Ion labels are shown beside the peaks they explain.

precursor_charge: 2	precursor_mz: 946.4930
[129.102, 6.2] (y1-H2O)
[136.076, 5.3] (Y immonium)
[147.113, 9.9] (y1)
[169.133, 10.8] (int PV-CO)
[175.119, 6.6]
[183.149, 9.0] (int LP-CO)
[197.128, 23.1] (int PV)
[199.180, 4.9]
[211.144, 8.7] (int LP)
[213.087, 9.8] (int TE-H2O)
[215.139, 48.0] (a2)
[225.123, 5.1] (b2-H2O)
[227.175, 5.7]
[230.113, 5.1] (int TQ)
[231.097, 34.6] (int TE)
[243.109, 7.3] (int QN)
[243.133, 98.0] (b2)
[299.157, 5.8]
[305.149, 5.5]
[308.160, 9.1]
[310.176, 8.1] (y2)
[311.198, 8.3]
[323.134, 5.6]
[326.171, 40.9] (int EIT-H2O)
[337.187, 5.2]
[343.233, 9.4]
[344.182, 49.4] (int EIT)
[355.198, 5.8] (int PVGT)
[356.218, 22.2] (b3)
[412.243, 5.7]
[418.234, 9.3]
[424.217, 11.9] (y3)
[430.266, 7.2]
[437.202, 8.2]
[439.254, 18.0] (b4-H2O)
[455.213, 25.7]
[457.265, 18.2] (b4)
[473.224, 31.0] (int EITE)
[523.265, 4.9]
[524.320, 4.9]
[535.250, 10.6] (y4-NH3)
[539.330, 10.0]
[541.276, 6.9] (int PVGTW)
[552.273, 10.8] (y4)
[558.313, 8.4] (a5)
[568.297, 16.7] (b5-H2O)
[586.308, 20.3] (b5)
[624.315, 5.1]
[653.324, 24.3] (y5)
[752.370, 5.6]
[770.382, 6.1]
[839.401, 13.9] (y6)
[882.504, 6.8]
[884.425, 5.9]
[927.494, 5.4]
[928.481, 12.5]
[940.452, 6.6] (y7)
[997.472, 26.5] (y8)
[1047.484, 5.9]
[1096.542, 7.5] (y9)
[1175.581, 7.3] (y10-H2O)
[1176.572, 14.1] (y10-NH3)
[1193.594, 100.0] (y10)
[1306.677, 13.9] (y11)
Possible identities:
  IEITELPVGTWTQNYK [0.99]
PTMs: none | Formula: C87H134N20O27 | Calculated mass: 1890.9727 Da | Share of listed intensity explained: 80% | Bonds covered: 14 of 15 | Taxon: Spodoptera frugiperda | Observed mass: 1890.971 Da | Order not shown by the fragments: I1-E2

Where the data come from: The study covers Spodoptera frugiperda and Trichoplusia ni. Sample conditions: strain: Sf21; material: cells; extract: tryptic peptides, high pH reversed-phase prefractionated; method: MaxQuant Andromeda peak list, HCD FTMS. The enzyme used for digestion was trypsin. Fragment m/z values are singly charged equivalents where a charge could be assigned, and as recorded otherwise.